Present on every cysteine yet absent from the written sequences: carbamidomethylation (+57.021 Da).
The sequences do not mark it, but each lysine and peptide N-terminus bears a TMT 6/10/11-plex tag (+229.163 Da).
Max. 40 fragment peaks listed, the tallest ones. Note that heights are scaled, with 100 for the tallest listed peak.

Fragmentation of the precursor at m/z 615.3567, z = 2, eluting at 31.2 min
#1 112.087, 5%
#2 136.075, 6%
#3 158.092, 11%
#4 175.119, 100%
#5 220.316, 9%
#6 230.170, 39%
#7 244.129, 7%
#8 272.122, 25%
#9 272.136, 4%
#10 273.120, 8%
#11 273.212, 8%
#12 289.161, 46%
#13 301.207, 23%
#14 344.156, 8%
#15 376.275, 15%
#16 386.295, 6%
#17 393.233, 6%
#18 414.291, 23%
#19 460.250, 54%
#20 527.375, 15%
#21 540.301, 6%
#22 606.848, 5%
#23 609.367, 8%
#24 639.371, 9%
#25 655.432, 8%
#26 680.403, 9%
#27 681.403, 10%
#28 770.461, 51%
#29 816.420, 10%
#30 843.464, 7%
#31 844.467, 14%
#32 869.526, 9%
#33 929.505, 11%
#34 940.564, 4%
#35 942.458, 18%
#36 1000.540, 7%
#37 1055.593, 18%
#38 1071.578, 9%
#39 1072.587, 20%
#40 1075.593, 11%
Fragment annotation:
175.119  y1
460.250  y4
816.420  y7
929.505  y8
301.207  b1
414.291  b2
527.375  b3
655.432  b4
770.461  b5
869.526  b6
940.564  b7
1055.593  b8
158.092  y1-NH3
272.136  y2-H2O
273.120  y2-NH3
344.156  y3-NH3
273.212  a1
386.295  a2
112.087  imm. R-NH3
230.170  whole tag
Best match: AILQDVADR
Match confidence: 0.99
Mods: only the fixed ones | Theoretical neutral mass: 1228.6978 Da | Error: +0.8 ppm | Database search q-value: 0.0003 | Organism: Oceanidesulfovibrio marinus | Measured neutral mass: 1228.699 Da | Order not shown by the fragments: none

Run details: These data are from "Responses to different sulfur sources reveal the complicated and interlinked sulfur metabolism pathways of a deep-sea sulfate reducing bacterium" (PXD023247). The sample under study is from Oceanidesulfovibrio marinus. The sample: run type: fraction series; strain: CS1; material: cells. Protein digestion was performed with trypsin. Mass spectrometer Q Exactive Plus, fragmentation HCD.